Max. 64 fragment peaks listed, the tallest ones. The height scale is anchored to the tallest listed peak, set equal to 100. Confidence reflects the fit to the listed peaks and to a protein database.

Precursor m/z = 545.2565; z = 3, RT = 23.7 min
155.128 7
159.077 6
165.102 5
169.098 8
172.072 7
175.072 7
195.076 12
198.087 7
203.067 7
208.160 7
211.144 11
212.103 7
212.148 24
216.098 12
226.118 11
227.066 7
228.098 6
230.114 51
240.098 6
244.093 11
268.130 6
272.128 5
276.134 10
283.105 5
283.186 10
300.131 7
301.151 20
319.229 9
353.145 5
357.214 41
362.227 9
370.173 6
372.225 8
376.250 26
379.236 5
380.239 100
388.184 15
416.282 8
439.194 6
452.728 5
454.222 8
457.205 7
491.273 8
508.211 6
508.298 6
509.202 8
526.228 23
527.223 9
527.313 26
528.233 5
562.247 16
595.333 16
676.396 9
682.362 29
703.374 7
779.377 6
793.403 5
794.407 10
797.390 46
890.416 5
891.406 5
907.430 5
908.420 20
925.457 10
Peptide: TQASSSFQDSSQPAGK[Label:13C(6)15N(2)], near certain, 99%
Formula: C60[13C]6H104N18[15N]2O28; Theoretical neutral mass: 1632.7471 Da; Mass error: +0.4 ppm; Explained intensity: 60%; Cleavages seen: 12 of 15; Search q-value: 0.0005
Fragment annotation:
155.128 7 y1
159.077 6 int. AS
165.102 5 ?
169.098 8 int. PA
172.072 7 ?
175.072 7 int. SS
195.076 12 ?
198.087 7 int. SQ-H2O
203.067 7 int. DS
208.160 7 ?
211.144 11 ?
212.103 7 b2-H2O
212.148 24 y2
216.098 12 int. SQ
226.118 11 int. QP
227.066 7 ?
228.098 6 ?
230.114 51 b2
240.098 6 ?
244.093 11 int. QD
268.130 6 ?
272.128 5 ?
276.134 10 int. FQ
283.105 5 ?
283.186 10 y3
300.131 7 ?
301.151 20 b3
319.229 9 ?
353.145 5 ?
357.214 41 ?
362.227 9 y4-H2O
370.173 6 b4-H2O
372.225 8 ?
376.250 26 ?
379.236 5 ?
380.239 100 y4
388.184 15 b4
416.282 8 ?
439.194 6 ?
452.728 5 ?
454.222 8 y9-H2O++
457.205 7 b5-H2O
491.273 8 y5-NH3
508.211 6 ?
508.298 6 y5
509.202 8 ?
526.228 23 ?
527.223 9 ?
527.313 26 ?
528.233 5 ?
562.247 16 b6
595.333 16 y6
676.396 9 ?
682.362 29 y7
703.374 7 ?
779.377 6 y8-H2O
793.403 5 ?
794.407 10 ?
797.390 46 y8
890.416 5 ?
891.406 5 ?
907.430 5 y9-H2O
908.420 20 y9-NH3
925.457 10 ?

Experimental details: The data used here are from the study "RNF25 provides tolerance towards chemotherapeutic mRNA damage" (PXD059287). The specimen is from Homo sapiens. Enzymatic digestion was performed using trypsin. The peptide ions were fragmented by HCD; the mass spectrometer was Q Exactive Plus.